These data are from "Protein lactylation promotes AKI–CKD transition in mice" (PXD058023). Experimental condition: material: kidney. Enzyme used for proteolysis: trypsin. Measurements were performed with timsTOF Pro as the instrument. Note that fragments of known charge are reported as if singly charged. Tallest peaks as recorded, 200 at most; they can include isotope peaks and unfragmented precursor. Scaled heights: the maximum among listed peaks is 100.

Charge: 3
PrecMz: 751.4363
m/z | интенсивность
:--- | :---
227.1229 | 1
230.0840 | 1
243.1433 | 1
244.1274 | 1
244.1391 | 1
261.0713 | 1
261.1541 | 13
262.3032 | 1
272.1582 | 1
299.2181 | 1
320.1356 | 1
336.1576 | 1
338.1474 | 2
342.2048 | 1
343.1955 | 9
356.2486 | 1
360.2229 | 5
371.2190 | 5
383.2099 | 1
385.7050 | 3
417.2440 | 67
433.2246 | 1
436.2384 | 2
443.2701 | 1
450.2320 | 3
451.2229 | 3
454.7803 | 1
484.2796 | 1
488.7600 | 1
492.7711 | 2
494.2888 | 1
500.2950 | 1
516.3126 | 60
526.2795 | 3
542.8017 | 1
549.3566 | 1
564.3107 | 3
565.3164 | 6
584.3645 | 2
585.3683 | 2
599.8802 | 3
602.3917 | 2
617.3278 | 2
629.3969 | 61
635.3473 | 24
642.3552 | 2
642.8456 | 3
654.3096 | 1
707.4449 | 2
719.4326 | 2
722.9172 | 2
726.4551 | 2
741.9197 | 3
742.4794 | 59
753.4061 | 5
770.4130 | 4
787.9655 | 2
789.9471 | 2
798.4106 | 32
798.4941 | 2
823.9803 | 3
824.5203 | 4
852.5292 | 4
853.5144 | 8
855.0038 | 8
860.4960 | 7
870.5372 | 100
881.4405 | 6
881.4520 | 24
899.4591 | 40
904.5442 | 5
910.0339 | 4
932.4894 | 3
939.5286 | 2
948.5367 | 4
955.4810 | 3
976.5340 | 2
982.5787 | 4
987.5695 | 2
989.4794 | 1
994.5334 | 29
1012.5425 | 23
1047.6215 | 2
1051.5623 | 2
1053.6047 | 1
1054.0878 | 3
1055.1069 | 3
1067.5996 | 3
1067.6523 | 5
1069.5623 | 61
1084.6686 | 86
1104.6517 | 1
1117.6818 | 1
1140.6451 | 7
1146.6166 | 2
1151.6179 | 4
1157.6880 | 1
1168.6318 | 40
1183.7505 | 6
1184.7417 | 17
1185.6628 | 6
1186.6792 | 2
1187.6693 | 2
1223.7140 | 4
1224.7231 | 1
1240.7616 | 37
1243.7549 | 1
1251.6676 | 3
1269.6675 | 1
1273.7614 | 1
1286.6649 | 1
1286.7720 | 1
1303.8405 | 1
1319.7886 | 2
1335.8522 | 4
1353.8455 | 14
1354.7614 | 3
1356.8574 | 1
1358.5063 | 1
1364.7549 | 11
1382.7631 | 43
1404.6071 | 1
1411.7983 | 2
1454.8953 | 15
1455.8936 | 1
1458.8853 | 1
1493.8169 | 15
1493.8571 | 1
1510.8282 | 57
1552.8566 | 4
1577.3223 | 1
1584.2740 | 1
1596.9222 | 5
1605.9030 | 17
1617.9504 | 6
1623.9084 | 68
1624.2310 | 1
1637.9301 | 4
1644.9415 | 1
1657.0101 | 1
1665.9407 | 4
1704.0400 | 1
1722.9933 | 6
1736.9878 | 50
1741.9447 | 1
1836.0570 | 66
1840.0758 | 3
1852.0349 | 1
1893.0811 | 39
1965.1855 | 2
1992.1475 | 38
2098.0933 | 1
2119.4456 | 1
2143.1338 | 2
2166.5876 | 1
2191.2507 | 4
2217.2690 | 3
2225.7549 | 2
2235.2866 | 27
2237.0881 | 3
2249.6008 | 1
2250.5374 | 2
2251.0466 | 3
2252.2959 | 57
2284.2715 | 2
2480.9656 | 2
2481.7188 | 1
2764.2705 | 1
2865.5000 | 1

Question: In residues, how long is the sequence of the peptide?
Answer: Length: 20 residues.

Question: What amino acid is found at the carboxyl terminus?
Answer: K = lysine.

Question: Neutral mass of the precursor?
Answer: The expression (m/z − 1.00728) × 3 evaluates to 2251.287 Da.

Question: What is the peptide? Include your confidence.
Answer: {"EHALLAYTLGVK[+86.0368]QLIVGVNK": 0.90}

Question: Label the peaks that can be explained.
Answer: y2-H2O (243.1433), y2-NH3 (244.1274), y2 (261.1541), int. TLG (272.1582), b3-H2O (320.1356), b3 (338.1474), y3-NH3 (343.1955), y3 (360.2229), y4 (417.2440), b8²⁺ (450.2320), y5 (516.3126), b10-H2O²⁺ (526.2795), b5 (564.3107), y6 (629.3969), b6 (635.3473), y13-NH3²⁺ (719.4326), y7 (742.4794), a7 (770.4130), b7 (798.4106), y8-NH3 (853.5144), y8 (870.5372), b8-H2O (881.4520), b8 (899.4591), b18-H2O²⁺ (987.5695), b9-H2O (994.5334), b9 (1012.5425), b10-H2O (1051.5623), b19²⁺ (1053.6047), b10 (1069.5623), y9 (1084.6686), b11 (1168.6318), y11 (1240.7616), y12 (1353.8455), a12 (1354.7614), b12-H2O (1364.7549), b12 (1382.7631), y13 (1454.8953), y13 iso1 (1455.8936), b13 (1510.8282), b14-H2O (1605.9030), y14 (1617.9504), b14 (1623.9084), b15 (1736.9878), b16 (1836.0570), b17 (1893.0811), b18 (1992.1475), parent (2252.2959)

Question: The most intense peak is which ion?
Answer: For m/z 870.5372, the assignment is y8: the last 8 residues (QLIVGVNK), charge 1+.

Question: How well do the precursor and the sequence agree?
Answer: Taking 751.4386 as the calculated m/z, the error equals -3.1 ppm.

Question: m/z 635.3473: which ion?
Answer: Peak m/z 635.3473 -> b6: the first 6 residues (EHALLA), charge 1+.